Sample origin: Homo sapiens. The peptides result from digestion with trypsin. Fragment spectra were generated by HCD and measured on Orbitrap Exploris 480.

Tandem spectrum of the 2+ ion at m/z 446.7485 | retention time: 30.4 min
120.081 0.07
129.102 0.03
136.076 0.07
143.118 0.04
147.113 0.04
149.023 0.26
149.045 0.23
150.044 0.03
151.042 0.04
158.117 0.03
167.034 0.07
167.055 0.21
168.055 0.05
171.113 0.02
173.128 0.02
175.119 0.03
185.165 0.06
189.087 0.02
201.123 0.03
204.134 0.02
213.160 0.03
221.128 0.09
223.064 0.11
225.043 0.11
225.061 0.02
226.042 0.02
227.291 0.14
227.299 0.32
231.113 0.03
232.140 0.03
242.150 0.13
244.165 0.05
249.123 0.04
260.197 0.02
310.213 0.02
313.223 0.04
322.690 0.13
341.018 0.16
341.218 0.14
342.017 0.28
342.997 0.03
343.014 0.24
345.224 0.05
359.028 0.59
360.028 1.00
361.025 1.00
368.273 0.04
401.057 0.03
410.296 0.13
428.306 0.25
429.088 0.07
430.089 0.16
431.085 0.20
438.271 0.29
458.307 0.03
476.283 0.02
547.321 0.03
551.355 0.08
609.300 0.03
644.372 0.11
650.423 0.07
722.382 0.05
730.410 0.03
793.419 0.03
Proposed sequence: VALGNTW(+3.99)K [very low, 35%] / TFPALSTR [very low, 15%]
Observed mass: 891.482 Da
Labelled peaks, taking the likeliest candidate: y1 (147.113); y5 (609.300); y6 (722.382); y7 (793.419); b2 (171.113); b4 (341.218); y1-H2O (129.102); a2 (143.118); a4 (313.223)